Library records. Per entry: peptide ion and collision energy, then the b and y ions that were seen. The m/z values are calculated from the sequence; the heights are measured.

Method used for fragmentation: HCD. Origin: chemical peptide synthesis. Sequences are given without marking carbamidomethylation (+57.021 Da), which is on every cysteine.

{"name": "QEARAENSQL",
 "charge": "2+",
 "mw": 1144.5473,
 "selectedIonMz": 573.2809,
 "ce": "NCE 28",
 "ms2": {"886.401": [1000, "b8"], "799.369": [757, "b7"], "443.704": [634, "b8 2+"], "685.326": [456, "b6"], "888.453": [451, "y8"], "1014.460": [427, "b9"], "132.102": [384, "y1"], "507.734": [238, "b9 2+"], "258.108": [227, "b2"], "260.160": [197, "y2"], "1017.496": [140, "y9"], "400.188": [121, "b7 2+"], "817.416": [115, "y7"], "347.193": [72, "y3"], "329.146": [48, "b3"], "343.167": [31, "b6 2+"], "461.235": [18, "y4"]}}

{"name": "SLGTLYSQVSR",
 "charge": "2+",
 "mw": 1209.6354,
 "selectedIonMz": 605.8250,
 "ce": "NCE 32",
 "ms2": {"739.373": [1000, "y6"], "1010.527": [784, "y9"], "576.310": [596, "y5"], "852.457": [420, "y7"], "201.123": [408, "b2"], "258.145": [144, "b3"], "359.193": [133, "b4"], "953.505": [130, "y8"], "262.151": [106, "y2"], "489.278": [95, "y4"], "175.119": [89, "y1"], "361.219": [73, "y3"], "472.277": [31, "b5"], "426.732": [17, "y7 2+"], "370.190": [16, "y6 2+"], "562.309": [5, "y10 2+"], "635.340": [4, "b6"], "505.767": [4, "y9 2+"], "949.499": [3, "b9"], "1123.611": [3, "y10"], "288.659": [2, "y5 2+"]}}

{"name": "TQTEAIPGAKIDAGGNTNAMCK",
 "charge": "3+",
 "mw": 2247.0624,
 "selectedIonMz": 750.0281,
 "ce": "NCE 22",
 "ms2": {"802.880": [1000, "y16 2+"], "1009.985": [920, "y20 2+"], "230.114": [297, "b2"], "894.940": [230, "y18 2+"], "959.461": [194, "y19 2+"], "859.422": [155, "y17 2+"], "644.325": [100, "b6"], "531.241": [76, "b5"], "331.161": [51, "b3"], "1138.462": [51, "y11"], "1023.435": [40, "y10"], "754.353": [32, "y15 2+"], "1604.752": [28, "y16"], "460.204": [25, "b4"], "813.410": [20, "b17 2+"], "952.398": [20, "y9"], "307.143": [19, "y2"]}}

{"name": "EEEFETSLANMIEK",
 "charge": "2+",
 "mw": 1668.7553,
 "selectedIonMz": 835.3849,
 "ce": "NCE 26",
 "ms2": {"1006.524": [1000, "y9"], "905.476": [669, "y8"], "1135.566": [565, "y10"], "705.360": [546, "y6"], "818.444": [354, "y7"], "388.135": [325, "b3"], "1282.635": [318, "y11"], "259.092": [281, "b2"], "634.323": [223, "y5"], "520.280": [149, "y4"], "276.155": [149, "y2"], "147.113": [128, "y1"], "535.203": [117, "b4"], "389.239": [111, "y3"], "1411.677": [57, "y12"], "664.246": [52, "b5"]}}

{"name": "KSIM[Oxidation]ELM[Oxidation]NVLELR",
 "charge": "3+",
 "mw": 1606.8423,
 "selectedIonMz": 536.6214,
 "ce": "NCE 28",
 "ms2": {"530.330": [1000, "y4"], "417.246": [223, "y3"], "743.441": [214, "y6"], "433.212": [164, "b7 2+"], "718.380": [154, "b6"], "605.296": [152, "b5"], "979.459": [142, "b8"], "490.233": [138, "b8 2+"], "288.203": [133, "y2"], "539.767": [121, "b9 2+"], "865.416": [95, "b7"], "629.398": [79, "y5"], "359.694": [59, "b6 2+"], "476.254": [46, "b4"], "175.119": [40, "y1"], "890.476": [31, "y7"], "265.668": [26, "y4 2+"], "445.742": [24, "y7 2+"], "329.218": [20, "b3"], "303.152": [18, "b5 2+"], "1078.527": [14, "b9"], "315.203": [11, "y5 2+"], "502.284": [8, "y8 2+"], "216.134": [6, "b2"], "372.224": [5, "y6 2+"]}}

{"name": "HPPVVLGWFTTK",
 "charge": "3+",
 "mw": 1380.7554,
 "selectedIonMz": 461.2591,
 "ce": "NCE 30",
 "ms2": {"530.309": [1000, "b5"], "739.377": [827, "y6"], "431.240": [715, "b4"], "496.277": [406, "y4"], "852.461": [270, "y7"], "235.119": [224, "b2"], "349.208": [190, "y3"], "682.356": [187, "y5"], "248.160": [159, "y2"], "147.113": [141, "y1"], "700.414": [123, "b7"], "332.172": [81, "b3"], "643.393": [40, "b6"], "322.200": [24, "b6 2+"]}}

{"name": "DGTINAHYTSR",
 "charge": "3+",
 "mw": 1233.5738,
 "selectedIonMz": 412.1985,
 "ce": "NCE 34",
 "ms2": {"526.262": [1000, "y4"], "332.164": [832, "y5 2+"], "424.704": [795, "y7 2+"], "175.119": [496, "y1"], "363.199": [423, "y3"], "481.246": [415, "y8 2+"], "663.321": [398, "y5"], "848.401": [333, "y7"], "367.683": [288, "y6 2+"], "173.056": [232, "b2"], "734.358": [229, "y6"], "560.281": [139, "y10 2+"], "262.151": [109, "y2"], "531.770": [78, "y9 2+"], "274.103": [77, "b3"], "961.485": [23, "y8"], "263.635": [15, "y4 2+"]}}

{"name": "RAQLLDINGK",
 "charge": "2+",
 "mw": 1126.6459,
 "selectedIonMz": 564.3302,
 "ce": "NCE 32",
 "ms2": {"697.399": [1000, "b6"], "204.134": [411, "y2"], "318.177": [218, "y3"], "924.526": [217, "b8"], "810.483": [216, "b7"], "431.261": [201, "y4"], "582.372": [164, "b5"], "147.113": [155, "y1"], "469.288": [104, "b4"], "981.548": [99, "b9"], "546.288": [57, "y5"], "356.204": [48, "b3"], "491.277": [36, "b9 2+"], "659.372": [19, "y6"], "349.203": [18, "b6 2+"], "291.690": [18, "b5 2+"], "772.456": [11, "y7"], "971.552": [10, "y9"], "405.745": [6, "b7 2+"], "900.515": [3, "y8"]}}

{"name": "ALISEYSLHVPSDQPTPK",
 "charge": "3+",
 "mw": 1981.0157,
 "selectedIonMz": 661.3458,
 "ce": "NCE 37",
 "ms2": {"244.166": [1000, "y2"], "869.436": [891, "y8"], "185.128": [536, "b2"], "147.113": [252, "y1"], "968.505": [183, "y9"], "442.266": [169, "y4"], "1105.564": [128, "y10"], "570.325": [75, "y5"], "842.912": [72, "y15 2+"], "345.213": [43, "y3"], "899.455": [42, "y16 2+"], "298.213": [41, "b3"], "685.352": [41, "y6"], "772.384": [36, "y7"], "1218.648": [35, "y11"], "1305.680": [33, "y12"], "653.344": [30, "y12 2+"], "734.875": [26, "y13 2+"]}}

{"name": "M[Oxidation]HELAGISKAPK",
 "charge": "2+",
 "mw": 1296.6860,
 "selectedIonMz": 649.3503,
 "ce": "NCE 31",
 "ms2": {"244.166": [1000, "y2"], "285.102": [610, "b2"], "414.144": [457, "b3"], "1013.599": [419, "y10"], "771.472": [343, "y8"], "884.556": [337, "y9"], "700.435": [311, "y7"], "315.203": [238, "y3"], "527.228": [206, "b4"], "147.113": [204, "y1"], "575.833": [178, "y11 2+"], "598.265": [168, "b5"], "768.371": [147, "b7"], "1054.535": [138, "b10"], "983.498": [137, "b9"], "530.330": [132, "y5"], "655.287": [84, "b6"], "527.771": [60, "b10 2+"], "443.298": [54, "y4"], "855.403": [50, "b8"], "1150.658": [42, "y11"], "643.414": [36, "y6"], "492.253": [28, "b9 2+"]}}